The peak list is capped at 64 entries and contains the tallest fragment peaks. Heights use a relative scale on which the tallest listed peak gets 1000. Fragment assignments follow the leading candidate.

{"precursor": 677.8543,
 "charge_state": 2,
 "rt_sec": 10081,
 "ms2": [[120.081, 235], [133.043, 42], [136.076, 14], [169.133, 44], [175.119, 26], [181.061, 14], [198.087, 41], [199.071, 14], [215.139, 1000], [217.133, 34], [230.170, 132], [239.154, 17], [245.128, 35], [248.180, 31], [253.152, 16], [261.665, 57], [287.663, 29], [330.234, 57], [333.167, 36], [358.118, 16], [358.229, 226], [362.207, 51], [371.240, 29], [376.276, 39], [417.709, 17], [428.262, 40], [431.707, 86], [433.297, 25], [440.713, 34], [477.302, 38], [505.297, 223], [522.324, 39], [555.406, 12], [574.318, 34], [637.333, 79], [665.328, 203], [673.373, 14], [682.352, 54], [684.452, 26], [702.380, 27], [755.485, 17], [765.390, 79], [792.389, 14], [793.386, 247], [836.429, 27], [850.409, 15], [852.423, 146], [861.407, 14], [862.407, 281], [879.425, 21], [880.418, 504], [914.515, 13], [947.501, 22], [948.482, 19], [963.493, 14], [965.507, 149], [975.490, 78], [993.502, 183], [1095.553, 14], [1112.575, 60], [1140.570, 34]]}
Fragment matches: imm(F) (120.081), imm(C(cam)) (133.043), y2 (215.139), internal-FP-CO (217.133), intact tag (230.170), internal-FP (245.128), a1 (330.234), b1 (358.229), y3 (362.207), a2 (477.302), b2 (505.297), a3 (637.333), b3 (665.328), a4 (765.390), b4 (793.386), y7 (850.409), a5 (852.423), b5-H2O (862.407), b5 (880.418), a6 (965.507), b6-H2O (975.490), b6 (993.502), a7 (1112.575), b7 (1140.570)
Peptide: (tmt)-QFC(cam)QSLFPV - very strong
Modified residues: a TMT 6/10/11-plex tag on the N-terminus and carbamidomethylation on C3
Elemental formula: C60[13C]4H96N13[15N]O16S
Theoretical neutral mass: 1353.6954 Da
Error: -1.0 ppm
Intensity explained: 80%
From protein: Spermidine synthase (SRM, P19623)
Residues: 222-230
Cleavage: one end was not made by the enzyme

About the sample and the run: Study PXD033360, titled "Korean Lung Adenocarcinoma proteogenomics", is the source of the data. Material from Homo sapiens was analysed. Conditions of this sample: material: lung tissue; clinical group: never-smoker lung adenocarcinoma without EGFR or ALK alteration; extract: tryptic peptides, high-pH reversed-phase fraction, global proteome; fraction: 10. Proteins were proteolysed with trypsin. MS2 spectra: HCD, acquired on Q Exactive.